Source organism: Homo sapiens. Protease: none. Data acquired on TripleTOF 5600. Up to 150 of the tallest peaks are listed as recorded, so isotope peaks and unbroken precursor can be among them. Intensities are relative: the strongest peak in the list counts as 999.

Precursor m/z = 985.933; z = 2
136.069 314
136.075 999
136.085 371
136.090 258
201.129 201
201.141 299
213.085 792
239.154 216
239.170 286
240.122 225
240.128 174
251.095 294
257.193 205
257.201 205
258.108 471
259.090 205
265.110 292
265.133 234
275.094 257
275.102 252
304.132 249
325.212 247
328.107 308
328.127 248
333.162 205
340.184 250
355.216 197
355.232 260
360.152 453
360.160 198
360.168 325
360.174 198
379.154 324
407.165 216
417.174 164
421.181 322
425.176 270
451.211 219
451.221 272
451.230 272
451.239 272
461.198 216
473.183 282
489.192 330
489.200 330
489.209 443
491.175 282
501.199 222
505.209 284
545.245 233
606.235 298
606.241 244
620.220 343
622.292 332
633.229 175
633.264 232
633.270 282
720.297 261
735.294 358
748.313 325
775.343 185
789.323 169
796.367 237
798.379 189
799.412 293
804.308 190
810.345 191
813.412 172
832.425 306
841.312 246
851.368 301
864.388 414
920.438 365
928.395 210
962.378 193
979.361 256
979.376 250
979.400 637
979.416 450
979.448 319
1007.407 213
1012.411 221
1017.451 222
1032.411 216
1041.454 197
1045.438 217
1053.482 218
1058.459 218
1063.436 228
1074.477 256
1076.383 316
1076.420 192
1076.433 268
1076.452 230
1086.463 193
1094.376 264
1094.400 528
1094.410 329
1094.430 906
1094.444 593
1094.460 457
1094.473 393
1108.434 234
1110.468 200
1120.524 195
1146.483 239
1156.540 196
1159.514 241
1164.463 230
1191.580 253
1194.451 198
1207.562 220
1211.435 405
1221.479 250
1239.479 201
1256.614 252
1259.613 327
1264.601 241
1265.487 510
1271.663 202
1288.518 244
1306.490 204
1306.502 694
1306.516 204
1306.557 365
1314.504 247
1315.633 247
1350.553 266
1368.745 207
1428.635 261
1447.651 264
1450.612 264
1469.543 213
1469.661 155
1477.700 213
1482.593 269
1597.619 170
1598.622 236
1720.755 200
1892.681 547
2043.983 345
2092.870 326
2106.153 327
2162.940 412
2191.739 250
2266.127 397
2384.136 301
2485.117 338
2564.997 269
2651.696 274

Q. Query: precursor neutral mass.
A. Mass (neutral) 1969.851 Da, computed as (m/z − 1.00728) × 2.

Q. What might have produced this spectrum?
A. DPFEKCMQDPDYEQLL
Probability correct: 0.99
Runners-up: none found

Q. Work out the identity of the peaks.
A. imm. Y 136.075, b9 1094.430, b2 213.085, b11 1306.502, b8 979.400, b3 360.152, b12++ 735.294, b4 489.200, b7 851.368, b9-H2O 1076.433, b6 720.297, y3-H2O 355.232, b11-H2O 1288.518, b13 1598.622, a4 461.198, b12 1469.543, y15++ 928.395, y9 1120.524, b8-NH3 962.378

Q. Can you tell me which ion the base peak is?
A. m/z 136.075 is labelled imm. Y, which refers to the immonium ion of tyrosine.

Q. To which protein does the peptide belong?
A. L-amino-acid oxidase (IL4I1, Q96RQ9), residues 31 to 46.

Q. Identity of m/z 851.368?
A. m/z 851.368 is b7: the first 7 residues (DPFEKCM), charge 1+.